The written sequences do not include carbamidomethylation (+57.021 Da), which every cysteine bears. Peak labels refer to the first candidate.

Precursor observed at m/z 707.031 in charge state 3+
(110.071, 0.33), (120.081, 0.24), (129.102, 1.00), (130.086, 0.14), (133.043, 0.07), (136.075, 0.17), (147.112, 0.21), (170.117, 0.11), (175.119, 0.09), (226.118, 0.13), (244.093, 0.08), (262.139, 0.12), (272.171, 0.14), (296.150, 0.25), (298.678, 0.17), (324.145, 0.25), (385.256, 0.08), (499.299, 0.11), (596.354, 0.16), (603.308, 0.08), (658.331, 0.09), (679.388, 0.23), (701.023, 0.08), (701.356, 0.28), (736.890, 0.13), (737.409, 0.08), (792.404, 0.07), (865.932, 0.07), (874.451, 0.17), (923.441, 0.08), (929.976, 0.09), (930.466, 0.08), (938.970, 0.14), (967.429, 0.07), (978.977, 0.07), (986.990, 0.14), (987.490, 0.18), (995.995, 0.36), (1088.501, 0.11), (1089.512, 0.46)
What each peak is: 147.112 is y1 | 262.139 is y2 | 736.890 is y12²⁺ | 874.451 is y14²⁺ | 938.970 is y15²⁺ | 995.995 is y16²⁺ | 986.990 is b16²⁺ | 129.102 is y1-H2O | 130.086 is y1-NH3 | 792.404 is y13-NH3²⁺ | 865.932 is y14-NH3²⁺ | 929.976 is y15-H2O²⁺ | 930.466 is y15-NH3²⁺ | 226.118 is b2-NH3 | 701.023 is parent-H2O³⁺ | 701.356 is parent-NH3³⁺ | 120.081 is F immonium | 987.490 is b16²⁺ M+1
Candidates, best first: {"KNEFQGELEKQREQLDK": "90%"}
Modifications: none
Formula: C90H147N27O32
Intensity explained: 53%
Backbone bonds with an ion: 6 of 16
Order not shown by the fragments: F4-Q5, G6-L15

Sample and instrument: The biological material was derived from Homo sapiens. Urine ultrafiltration separating proteins (retentate, digested) from endogenous peptides (filtrate); each fractionated into pooled fractions (3-5, 6, 7-9); LC-MS/MS on Q Exactive, duplicate injections. Sample details: material: urine; clinical group: healthy; extract: protein fraction (ultrafiltration retentate, digested); fraction: fraction 7-9; method: LC-MS/MS, Q Exactive. Fragmentation used: HCD.